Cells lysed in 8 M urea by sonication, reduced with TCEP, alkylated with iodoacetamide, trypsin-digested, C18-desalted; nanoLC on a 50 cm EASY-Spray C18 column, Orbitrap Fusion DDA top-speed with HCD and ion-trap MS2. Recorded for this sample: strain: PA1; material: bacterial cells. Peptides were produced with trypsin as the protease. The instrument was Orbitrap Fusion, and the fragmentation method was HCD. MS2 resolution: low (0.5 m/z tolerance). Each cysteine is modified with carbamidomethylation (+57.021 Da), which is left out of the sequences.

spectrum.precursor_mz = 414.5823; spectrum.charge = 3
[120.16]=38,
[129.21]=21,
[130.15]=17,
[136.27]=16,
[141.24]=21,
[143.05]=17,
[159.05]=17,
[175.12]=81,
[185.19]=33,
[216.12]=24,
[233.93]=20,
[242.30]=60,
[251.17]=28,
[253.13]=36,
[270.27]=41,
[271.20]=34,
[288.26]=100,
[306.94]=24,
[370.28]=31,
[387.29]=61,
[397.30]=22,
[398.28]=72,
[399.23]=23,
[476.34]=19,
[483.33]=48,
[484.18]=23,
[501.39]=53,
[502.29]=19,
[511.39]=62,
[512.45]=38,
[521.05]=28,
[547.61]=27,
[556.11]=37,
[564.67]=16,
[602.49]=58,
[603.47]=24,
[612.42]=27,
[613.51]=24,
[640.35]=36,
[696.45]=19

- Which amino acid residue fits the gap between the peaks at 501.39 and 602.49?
  Observed 101.10, residue mass 101.05, matched to threonine (T).

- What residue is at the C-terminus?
  R, that is, arginine.

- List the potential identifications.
    LRQLETNVIR, confident

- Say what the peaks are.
  175.12 -> y1, 288.26 -> y2, 387.29 -> y3, 501.39 -> y4, 251.17 -> y4(2+), 602.49 -> y5, 270.27 -> b2, 398.28 -> b3, 511.39 -> b4, 640.35 -> b5, 483.33 -> y4-18, 242.30 -> a2, 370.28 -> a3, 399.23 -> b3 13C, 502.29 -> y4 13C, 603.47 -> y5 13C

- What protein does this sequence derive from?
  L,D-transpeptidase family protein (KEC54_08040, A0A1P8QIM4), residues 163 to 172.